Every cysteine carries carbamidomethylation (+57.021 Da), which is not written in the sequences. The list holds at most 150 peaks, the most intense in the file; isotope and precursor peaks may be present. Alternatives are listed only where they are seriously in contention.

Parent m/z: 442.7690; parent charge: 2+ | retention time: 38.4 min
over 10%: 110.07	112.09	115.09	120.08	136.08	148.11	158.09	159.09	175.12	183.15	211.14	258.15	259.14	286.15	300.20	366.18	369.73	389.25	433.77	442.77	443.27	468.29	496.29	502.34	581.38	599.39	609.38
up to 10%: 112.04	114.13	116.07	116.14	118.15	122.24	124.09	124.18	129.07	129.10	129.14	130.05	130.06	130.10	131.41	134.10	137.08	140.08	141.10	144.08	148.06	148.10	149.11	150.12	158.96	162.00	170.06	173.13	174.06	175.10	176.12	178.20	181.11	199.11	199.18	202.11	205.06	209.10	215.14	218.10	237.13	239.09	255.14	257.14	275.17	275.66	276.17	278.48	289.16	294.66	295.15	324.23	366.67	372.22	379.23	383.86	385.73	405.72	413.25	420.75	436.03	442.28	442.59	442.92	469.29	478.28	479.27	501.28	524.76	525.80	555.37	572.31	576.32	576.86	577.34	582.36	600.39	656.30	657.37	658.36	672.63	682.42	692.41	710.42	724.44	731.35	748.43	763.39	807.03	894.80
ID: [+42.0106]-SRPLITR (prob. 0.99)
PTMs: acetylation on the N-terminus | Elemental formula: C38H69N13O11 | Calculated mass: 883.5240 Da | Precursor error: -0.6 ppm | Explained intensity: 58% | Cleavages seen: 6 of 6 | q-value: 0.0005 | Protein match: BTB/POZ domain-containing protein KCTD1 (Kctd1, Q5M956) | Location: 2-8
Annotated peaks: [(112.09, "immonium R-NH3"), (130.05, "b1"), (158.09, "y1-NH3"), (175.12, "y1"), (176.12, "y1 iso1"), (183.15, "internal-PL-CO"), (211.14, "internal-PL"), (215.14, "internal-IT"), (258.15, "a2"), (259.14, "y2-NH3"), (276.17, "y2"), (286.15, "b2"), (300.20, "y5^2"), (324.23, "internal-PLI"), (366.18, "b3-NH3"), (369.73, "y6-NH3^2"), (372.22, "y3-NH3"), (389.25, "y3"), (433.77, "precursor-H2O^2"), (442.77, "precursor^2"), (443.27, "precursor^2 iso1"), (468.29, "a4"), (478.28, "b4-H2O"), (479.27, "b4-NH3"), (496.29, "b4"), (502.34, "y4"), (581.38, "y5-H2O"), (582.36, "y5-NH3"), (599.39, "y5"), (609.38, "b5"), (682.42, "a6"), (692.41, "b6-H2O"), (710.42, "b6")]

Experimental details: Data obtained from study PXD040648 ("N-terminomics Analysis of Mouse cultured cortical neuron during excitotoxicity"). The sample originates from Mus musculus. The study asks which neuronal proteins are proteolytically processed during glutamate-induced excitotoxicity, using N-terminomics (TAILS) on cultured mouse cortical neurons. Untreated neurons and neurons treated with 100 µM glutamate, with or without 20 µM calpeptin, for 30 or 240 min were differentially dimethyl-labelled and combined 1:1, in three biological replicates. These runs appear to be fractions of a calpeptin plus glutamate, 240 min, replicate 3 mix. Experimental condition: strain: C57BL/6; material: primary cortical neurons (embryonic, 7 days in vitro); medium: neurobasal medium with B27; extract: N-terminal peptide enrichment (TAILS); fraction: fraction 2. Digest: trypsin. Precursors were fragmented using HCD; instrument: LTQ Orbitrap.